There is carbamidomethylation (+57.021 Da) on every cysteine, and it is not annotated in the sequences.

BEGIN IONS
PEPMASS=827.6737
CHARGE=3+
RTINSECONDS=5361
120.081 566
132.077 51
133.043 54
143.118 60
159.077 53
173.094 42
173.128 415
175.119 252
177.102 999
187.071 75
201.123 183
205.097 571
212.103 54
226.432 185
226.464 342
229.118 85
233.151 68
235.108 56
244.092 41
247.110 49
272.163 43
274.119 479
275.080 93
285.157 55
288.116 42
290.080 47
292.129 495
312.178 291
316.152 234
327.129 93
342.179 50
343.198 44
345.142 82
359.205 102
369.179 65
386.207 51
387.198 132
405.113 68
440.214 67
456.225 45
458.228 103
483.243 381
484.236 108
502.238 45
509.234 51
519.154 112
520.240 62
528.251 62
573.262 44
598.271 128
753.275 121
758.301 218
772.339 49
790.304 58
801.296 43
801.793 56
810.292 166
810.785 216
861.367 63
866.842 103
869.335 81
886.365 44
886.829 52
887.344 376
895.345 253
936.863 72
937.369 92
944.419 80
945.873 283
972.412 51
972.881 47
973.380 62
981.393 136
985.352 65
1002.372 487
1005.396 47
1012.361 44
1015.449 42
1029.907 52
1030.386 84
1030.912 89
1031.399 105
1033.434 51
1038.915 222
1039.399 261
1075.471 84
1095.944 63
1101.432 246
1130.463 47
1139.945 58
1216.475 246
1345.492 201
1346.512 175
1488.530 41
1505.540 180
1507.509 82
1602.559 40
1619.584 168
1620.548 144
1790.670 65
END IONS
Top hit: GFSLDATGLNCEDVDECDGNHR
Conf.: very high
Mods: only the fixed ones
Elemental formula: C98H149N31O41S2
Error: +1.0 ppm
Share of listed intensity explained: 69%
Bonds covered: 17 of 21
Source protein: Fibrillin-2 (FBN2, P35556)
Taxon: Homo sapiens
Neutral mass: 2479.999 Da
Residues whose order the peaks leave open: G1-F2, L4-D5, C11-E12, G19-N20
Interpreted peaks:
- 120.081: imm. F
- 133.043: imm. C(cam)
- 159.077: int(TG)
- 173.094: int(AT)
- 173.128: int(SL-CO)
- 175.119: y1
- 177.102: a2
- 187.071: int(DA)
- 201.123: int(SL)
- 205.097: b2
- 229.118: int(LD)
- 235.108: int(FS)
- 272.163: int(TGL)
- 274.119: b3-H2O
- 275.080: int(NC)
- 285.157: int(GLN)
- 290.080: int(CE)
- 292.129: b3
- 312.178: y2
- 316.152: int(SLD)
- 343.198: int(ATGL)
- 345.142: int(DATG)
- 386.207: int(TGLN)
- 483.243: y4
- 519.154: int(NCED)
- 520.240: b5
- 573.262: b6-H2O
- 598.271: y5
- 753.275: y12 2+
- 758.301: y6
- 801.296: y13-H2O 2+
- 801.793: y13-H2O 2+ isotope
- 810.292: y13 2+
- 866.842: y14 2+
- 869.335: y7-H2O
- 886.829: y15-NH3 2+
- 887.344: y7
- 895.345: y15 2+
- 936.863: y16-H2O 2+
- 937.369: y16-H2O 2+ isotope
- 945.873: y16 2+
- 972.881: y17-NH3 2+
- 973.380: y17-NH3 2+ isotope
- 981.393: y17 2+
- 985.352: y8-NH3
- 1002.372: y8
- 1029.907: y18-H2O 2+
- 1030.386: y18-NH3 2+
- 1101.432: y9
- 1216.475: y10
- 1505.540: y12
- 1602.559: y13-NH3
- 1619.584: y13

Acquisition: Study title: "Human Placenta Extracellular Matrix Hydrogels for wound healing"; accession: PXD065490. The sample was prepared from Homo sapiens. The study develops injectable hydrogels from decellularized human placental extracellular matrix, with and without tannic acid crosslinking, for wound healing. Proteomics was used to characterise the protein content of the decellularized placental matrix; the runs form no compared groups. Experimental condition: material: decellularized placental extracellular matrix. The proteins were cleaved with trypsin. The mass spectrometer was Orbitrap Exploris 480.